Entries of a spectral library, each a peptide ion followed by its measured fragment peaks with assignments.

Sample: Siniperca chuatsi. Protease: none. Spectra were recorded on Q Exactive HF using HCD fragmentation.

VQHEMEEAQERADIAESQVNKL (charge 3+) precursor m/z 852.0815
101.071 10 imm. Q
102.055 10 imm. E
104.053 15 imm. M
110.072 33 imm. H
115.087 8
116.071 7
117.103 11
120.081 9
129.103 100
130.050 7
136.076 14
147.077 6
149.074 9
159.076 7
169.134 6
185.093 8
187.071 8
199.107 6
201.123 9
209.091 7
211.108 11 b2-NH3+
213.087 6
216.098 8
217.081 7
226.119 26
226.155 11
227.101 9
228.134 16 b2+
243.146 17
244.093 6
249.097 5
260.106 11
260.197 18 y2+
267.109 15
325.188 5
365.193 21 b3+
374.240 14 y3+
375.132 6
494.236 12 b4+
770.699 8
776.371 29 y20+++
777.358 16
813.386 6
813.716 9
833.877 7 b14++
843.436 5
846.409 7 p-NH3+++
869.393 7 b15++
919.389 6
927.901 8
933.920 9 b16++
965.484 5 y17++
977.431 8 b17++
1002.490 7
1031.003 10 y18++
1032.476 8
1032.959 7 b18-NH3++
1041.466 10 b18++
1059.545 6
1068.532 6
1081.539 7
1095.520 10 y19++
1155.554 6
1164.056 17 y20++
Estimated confidence: 99%

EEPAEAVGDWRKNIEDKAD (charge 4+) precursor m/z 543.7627
102.055 33 a1+
104.053 12
110.072 16
116.071 28
120.081 45
129.066 17
129.102 100
134.045 15 y1+
136.076 22
141.102 61
143.118 27
155.082 9
167.081 16
169.097 60
171.113 18
173.092 25
195.076 34
200.140 10
201.087 40
205.082 10 y2+
213.087 40
226.118 11
231.097 71 a2+
241.082 38 b2-H2O+
244.130 10
259.093 29 b2+
272.124 25 int AEA
298.140 39 int EPA
310.140 12
333.177 20 y3+
338.134 10 b3-H2O+
369.177 46 int PAEA
403.266 11
412.712 11
425.554 49 y10+++
448.203 14 y4+
468.244 14 int PAEAV
479.240 39 y17++++
479.490 42 y17++++ isotope
482.903 10 y12+++
531.331 11
535.789 13
539.607 12 y14+++
562.304 9
571.307 20
576.616 20
577.262 12
602.366 16
606.297 13 y16+++
621.815 11
628.379 11
637.828 38 y10++
638.650 16 y17+++
640.288 13
657.330 11
673.402 25
687.691 14
706.868 13
723.853 51 y12++
773.382 20 y13++
806.914 11
808.904 27 y14++
873.428 19 y15++
908.946 21 y16++
Estimated confidence: 99%

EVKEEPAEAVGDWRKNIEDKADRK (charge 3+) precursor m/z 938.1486
103.603 4
110.071 4
129.102 100 y1-H2O+
175.119 4
183.113 5
195.113 4
201.123 19 a2+
227.102 4 int EP
240.134 7 int KE-H2O
258.144 6 int KE
303.214 19 y2+
339.202 7 b3-H2O+
357.213 8 b3+
369.177 6 int PAEA
387.186 8 int KEE
450.235 8
468.246 18 b4-H2O+
486.255 17 b4+
597.287 17 b5-H2O+
615.298 24 b5+
617.375 22 y5+
715.883 8
732.401 4 y6+
770.914 4 y12-H2O++
771.415 5 y12-NH3++
779.925 62 y12++
819.407 5 y21+++
856.446 6
862.113 34 y22+++
863.415 4
865.950 7 y14++
880.445 4
883.779 4
889.449 14
890.428 7
895.143 9
895.461 21
912.450 4
915.480 5 y15++
915.993 5
916.482 5
918.136 5
926.149 9
926.475 19
929.467 5
932.132 88 p-H2O+++
950.999 11 y16++
1015.527 5 y17++
1026.479 4
1027.496 4
1035.523 10
1089.526 4 b19-H2O++
1090.554 11 y19-H2O++
1098.556 5
1099.570 84 y19++
1155.099 6 y20-H2O++
1155.579 10 y20-NH3++
1164.096 26 y20++
1219.614 6 y21-H2O++
1228.619 27 y21++
1236.580 5 b12-H2O+
1254.590 8 b12+
1255.597 9 b22++
1292.671 7 y22++
Estimated confidence: 99%

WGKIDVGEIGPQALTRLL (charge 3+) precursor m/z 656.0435
101.071 28 imm. Q
102.055 36 imm. E
104.053 13
110.071 14
115.087 17
120.081 19
127.087 15 int GP-CO
129.102 100 int VG-CO
132.102 8 y1+
136.076 18
143.118 9
155.082 23 int GP
157.097 7 int VG
159.077 7 int GE-CO
159.091 29 imm. W
170.060 7
172.108 14
186.123 15 int GK
187.072 11 int GE
187.107 7
187.144 11 int LT-CO
198.124 9 int PQ-CO
201.124 10 int ID-CO
215.140 14 int LT
226.119 44 int PQ
229.120 8 int ID
240.135 8
245.186 8 y2+
260.106 11
283.141 16 int GPQ
297.156 14 int PQA
300.155 7 int GEI
302.822 8
354.175 8 int GPQA
372.201 9 b3+
398.758 8 y7-H2O++
401.287 16 y3+
429.228 7
434.712 7 b8-NH3++
447.775 18 y8-NH3++
456.288 82 y8++
484.798 8 y9++
485.292 12 b4+
502.335 46 y4+
514.253 8
600.314 9 b5+
615.418 59 y5+
632.890 8
667.391 7 int PQALTR
686.457 90 y6+
697.421 12
699.378 17 b6+
756.402 11 b7+
761.458 10
797.488 26 y7-NH3+
812.441 8
814.518 31 y7+
885.447 55 b8+
911.568 56 y8+
942.464 9
968.589 51 y9+
970.551 10
998.525 13 b9+
1055.549 15 b10+
Estimated confidence: 99%